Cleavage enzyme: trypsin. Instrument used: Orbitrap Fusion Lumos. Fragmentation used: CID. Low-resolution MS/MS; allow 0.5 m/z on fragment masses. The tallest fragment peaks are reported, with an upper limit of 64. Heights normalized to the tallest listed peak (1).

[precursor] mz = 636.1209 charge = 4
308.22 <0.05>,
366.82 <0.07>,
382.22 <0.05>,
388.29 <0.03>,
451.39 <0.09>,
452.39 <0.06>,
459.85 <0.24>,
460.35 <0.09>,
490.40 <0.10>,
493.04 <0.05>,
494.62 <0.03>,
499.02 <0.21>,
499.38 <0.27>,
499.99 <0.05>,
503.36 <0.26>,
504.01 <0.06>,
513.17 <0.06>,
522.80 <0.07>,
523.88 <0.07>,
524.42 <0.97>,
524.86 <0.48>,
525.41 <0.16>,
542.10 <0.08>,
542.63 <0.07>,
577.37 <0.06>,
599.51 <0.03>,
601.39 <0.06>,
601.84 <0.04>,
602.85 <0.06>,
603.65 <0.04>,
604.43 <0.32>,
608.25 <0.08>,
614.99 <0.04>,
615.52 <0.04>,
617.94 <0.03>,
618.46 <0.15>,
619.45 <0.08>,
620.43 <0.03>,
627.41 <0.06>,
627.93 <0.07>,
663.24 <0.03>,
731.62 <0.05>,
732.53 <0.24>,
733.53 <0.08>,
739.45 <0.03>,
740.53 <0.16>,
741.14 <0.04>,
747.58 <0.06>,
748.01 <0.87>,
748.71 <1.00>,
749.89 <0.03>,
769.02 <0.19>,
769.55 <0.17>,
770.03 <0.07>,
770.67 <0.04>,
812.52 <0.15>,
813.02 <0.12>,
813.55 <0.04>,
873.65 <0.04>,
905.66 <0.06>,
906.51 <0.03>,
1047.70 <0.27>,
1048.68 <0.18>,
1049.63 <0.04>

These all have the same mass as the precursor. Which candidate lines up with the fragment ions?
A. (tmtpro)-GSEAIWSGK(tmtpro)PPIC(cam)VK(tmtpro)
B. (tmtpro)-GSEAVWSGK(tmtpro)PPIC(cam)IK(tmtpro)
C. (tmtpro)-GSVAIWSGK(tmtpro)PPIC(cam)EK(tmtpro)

C: (tmtpro)-GSVAIWSGK(tmtpro)PPIC(cam)EK(tmtpro). The b and y ions that match come to 3 for A, 3 for B and 13 for C.

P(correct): 0.99
Interpreted peaks: y1 at 451.39, y6++ at 524.42, y8++ at 769.02, y9++ at 812.52, y10++ at 905.66, y10+++ at 604.43, b5 at 732.53, b6++ at 459.85, b7++ at 503.36, b9++ at 748.01, b4-H2O at 601.39, y3 or y7++ at 740.53, b5 isotope at 733.53